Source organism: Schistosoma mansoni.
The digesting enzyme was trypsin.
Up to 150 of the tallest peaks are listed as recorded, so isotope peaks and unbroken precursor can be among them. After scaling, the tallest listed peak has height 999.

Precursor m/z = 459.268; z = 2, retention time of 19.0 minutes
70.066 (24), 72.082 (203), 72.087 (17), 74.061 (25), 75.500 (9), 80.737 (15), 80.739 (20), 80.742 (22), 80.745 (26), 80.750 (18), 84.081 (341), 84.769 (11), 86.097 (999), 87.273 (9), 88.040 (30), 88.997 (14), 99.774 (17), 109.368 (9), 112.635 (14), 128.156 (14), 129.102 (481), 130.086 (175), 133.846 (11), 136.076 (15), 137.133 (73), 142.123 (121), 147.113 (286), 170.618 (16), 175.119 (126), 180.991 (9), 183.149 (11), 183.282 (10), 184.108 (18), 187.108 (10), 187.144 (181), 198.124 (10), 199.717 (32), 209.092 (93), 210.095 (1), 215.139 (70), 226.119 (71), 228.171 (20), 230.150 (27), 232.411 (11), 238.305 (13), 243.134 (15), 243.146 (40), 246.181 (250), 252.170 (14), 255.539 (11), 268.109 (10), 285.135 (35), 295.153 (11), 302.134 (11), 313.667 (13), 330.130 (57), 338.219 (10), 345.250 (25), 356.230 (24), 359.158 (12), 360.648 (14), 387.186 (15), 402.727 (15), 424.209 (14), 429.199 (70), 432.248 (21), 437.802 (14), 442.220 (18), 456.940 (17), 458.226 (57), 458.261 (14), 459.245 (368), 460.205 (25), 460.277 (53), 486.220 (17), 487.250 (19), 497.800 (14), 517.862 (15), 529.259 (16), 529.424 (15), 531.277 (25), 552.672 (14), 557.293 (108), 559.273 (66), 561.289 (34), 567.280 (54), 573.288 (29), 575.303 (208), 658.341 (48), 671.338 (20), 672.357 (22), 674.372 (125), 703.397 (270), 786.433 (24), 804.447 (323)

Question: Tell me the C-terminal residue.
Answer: Lysine, K.

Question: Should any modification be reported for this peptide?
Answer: No.

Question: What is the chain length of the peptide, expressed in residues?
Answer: 8 residues in total.

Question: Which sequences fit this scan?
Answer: ITKDDVVK 99%

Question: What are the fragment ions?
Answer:
72.08: Imm-V
74.06: Imm-T
84.08: Imm-K-NH3
86.10: Imm-L/I
88.04: Imm-D
129.10: y1-H2O
130.09: y1-NH3
147.11: y1
187.14: a2
215.14: b2
228.17: y2-H2O
230.15: internal TK
246.18: y2
330.13: internal DDV
345.25: y3
359.16: internal KDD
402.73: y7++
429.20: internal DDVV
458.23: internal KDDV
460.21: internal TKDD
557.29: y5-H2O
573.29: b5
575.30: y5
672.36: b6
703.40: y6
786.43: y7-H2O
804.45: y7

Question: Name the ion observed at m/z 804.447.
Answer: The peak at m/z 804.447 is the ion y7, which here means the last 7 residues (TKDDVVK), charge 1+.

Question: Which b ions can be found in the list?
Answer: b2, b5 and b6.